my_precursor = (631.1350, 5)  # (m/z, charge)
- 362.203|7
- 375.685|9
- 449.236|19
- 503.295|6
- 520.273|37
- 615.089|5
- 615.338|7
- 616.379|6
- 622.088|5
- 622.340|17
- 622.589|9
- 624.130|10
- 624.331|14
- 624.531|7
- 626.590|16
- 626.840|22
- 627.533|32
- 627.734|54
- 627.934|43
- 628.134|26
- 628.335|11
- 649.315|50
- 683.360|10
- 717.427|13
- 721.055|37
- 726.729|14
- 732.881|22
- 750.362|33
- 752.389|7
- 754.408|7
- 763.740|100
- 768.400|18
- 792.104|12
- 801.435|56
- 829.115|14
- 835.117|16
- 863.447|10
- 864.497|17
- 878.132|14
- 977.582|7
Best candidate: RPQIEAQQRELDALNRELQLTEASSQK
Match probability: 0.90
Mods: none | Formula: C131H223N43O47 | Monoisotopic mass: 3150.6382 Da | Taxon: Caenorhabditis elegans | Residues whose order the peaks leave open: R1-D12, N15-E17, S25-K27
Ions assigned: b19^3 763.740, b20^3 801.435, precursor-NH3^5 627.734, y6 649.315, precursor-NH3^5 M+1 627.934, b18^3 721.055, y5 520.273, y7 750.362, precursor-H2O^5 627.533, precursor-NH3^5 M+2 628.134, b12^2 732.881, y4 449.236, b13^2 768.400, b21^3 835.117, b22^3 878.132, precursor-NH3^5 M+3 628.335, b17^3 683.360, y8 863.447, y7^2 375.685, y13^2 752.389, y3 362.203

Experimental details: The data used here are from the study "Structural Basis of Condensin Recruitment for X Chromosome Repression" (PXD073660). Organism(s): Caenorhabditis elegans. Sample details: treatment: BS3 cross-linking; dose: 0.5 mM BS3; extract: in-gel trypsin digest of cross-linked bands. The peptides result from digestion with trypsin. MS/MS acquired on Orbitrap Ascend.